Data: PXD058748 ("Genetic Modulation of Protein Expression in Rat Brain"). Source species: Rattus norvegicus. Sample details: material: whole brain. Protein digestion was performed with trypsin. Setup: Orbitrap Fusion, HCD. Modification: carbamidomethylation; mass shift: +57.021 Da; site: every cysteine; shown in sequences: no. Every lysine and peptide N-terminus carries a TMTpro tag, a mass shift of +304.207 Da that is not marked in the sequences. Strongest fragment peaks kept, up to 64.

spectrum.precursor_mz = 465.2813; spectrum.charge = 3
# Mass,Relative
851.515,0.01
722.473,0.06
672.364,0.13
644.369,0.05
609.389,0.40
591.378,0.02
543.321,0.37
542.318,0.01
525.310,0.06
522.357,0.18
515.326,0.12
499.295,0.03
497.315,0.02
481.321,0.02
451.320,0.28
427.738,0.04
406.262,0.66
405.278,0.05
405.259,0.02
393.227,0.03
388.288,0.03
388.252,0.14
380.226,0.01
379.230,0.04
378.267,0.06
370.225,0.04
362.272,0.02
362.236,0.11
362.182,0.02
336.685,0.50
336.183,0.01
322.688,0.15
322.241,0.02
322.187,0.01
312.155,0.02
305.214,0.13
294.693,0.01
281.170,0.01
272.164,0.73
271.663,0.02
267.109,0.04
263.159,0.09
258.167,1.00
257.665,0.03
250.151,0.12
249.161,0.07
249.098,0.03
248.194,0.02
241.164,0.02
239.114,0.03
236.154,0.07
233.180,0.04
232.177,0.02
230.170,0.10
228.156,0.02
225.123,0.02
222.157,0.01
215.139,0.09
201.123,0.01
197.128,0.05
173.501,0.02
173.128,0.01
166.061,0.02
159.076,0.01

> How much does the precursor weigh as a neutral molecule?
Subtract 1.00728 from the m/z and multiply the result by 3: 1392.822 Da.

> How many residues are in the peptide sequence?
Number of residues: 7.

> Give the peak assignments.
y1 = 451.320; y2 = 522.357; y3 = 609.389; y4 = 722.473; y5 = 851.515; b1 = 406.262; b2 = 543.321; b2++ = 272.164; b3 = 672.364; b3++ = 336.685; b4++ = 393.227; y3-H2O = 591.378; b2-H2O = 525.310; b2-H2O++ = 263.159; b5-H2O++ = 427.738; a1 = 378.267; a2 = 515.326; a3 = 644.369; SA internal = 159.076; IS-CO internal = 173.128; IS internal = 201.123; HE-CO internal = 239.114; HE-H2O internal = 249.098; HE internal = 267.109; whole tag = 305.214

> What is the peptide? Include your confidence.
THEISAK (confidence 0.99)